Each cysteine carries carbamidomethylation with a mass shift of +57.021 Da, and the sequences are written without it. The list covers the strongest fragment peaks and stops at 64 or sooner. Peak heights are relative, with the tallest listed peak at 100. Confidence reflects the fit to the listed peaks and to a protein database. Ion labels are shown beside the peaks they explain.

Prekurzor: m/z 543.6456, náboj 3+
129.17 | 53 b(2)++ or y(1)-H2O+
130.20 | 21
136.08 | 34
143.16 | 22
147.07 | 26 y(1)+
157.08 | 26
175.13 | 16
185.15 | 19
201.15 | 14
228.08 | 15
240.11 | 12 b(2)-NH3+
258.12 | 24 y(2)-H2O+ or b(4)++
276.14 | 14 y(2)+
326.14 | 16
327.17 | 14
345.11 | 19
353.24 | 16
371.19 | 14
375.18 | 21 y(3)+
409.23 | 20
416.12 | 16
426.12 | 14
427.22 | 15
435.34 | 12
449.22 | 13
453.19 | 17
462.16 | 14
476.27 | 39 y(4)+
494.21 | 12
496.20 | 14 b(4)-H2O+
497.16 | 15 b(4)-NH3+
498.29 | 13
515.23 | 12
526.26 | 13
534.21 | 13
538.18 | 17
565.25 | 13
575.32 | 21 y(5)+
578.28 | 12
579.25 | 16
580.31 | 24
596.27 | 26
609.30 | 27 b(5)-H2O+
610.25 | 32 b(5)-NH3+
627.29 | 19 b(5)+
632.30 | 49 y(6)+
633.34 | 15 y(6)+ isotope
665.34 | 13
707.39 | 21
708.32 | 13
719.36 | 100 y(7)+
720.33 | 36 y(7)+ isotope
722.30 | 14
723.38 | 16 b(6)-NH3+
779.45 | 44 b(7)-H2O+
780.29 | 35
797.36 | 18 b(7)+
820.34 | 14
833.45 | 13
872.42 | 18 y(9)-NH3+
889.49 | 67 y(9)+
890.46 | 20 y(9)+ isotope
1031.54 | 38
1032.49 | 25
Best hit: QKQELLGLSGVTVEK
Confidence: very high
Chemical formula: C71H125N19O24 | Monoisotopic mass: 1627.9145 Da | Matched intensity: 49% | Cleavages seen: 10 of 14 | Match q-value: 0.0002 | Neutral mass: 1627.915 Da

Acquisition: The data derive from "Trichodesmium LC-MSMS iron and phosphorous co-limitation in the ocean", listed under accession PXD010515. Sample source (organism): Trichodesmium erythraeum IMS101. Experimental condition: strain: IMS101. Protease: trypsin. The peptides were measured on Orbitrap Fusion. Fragment masses are of low resolution, good to about 0.5 m/z.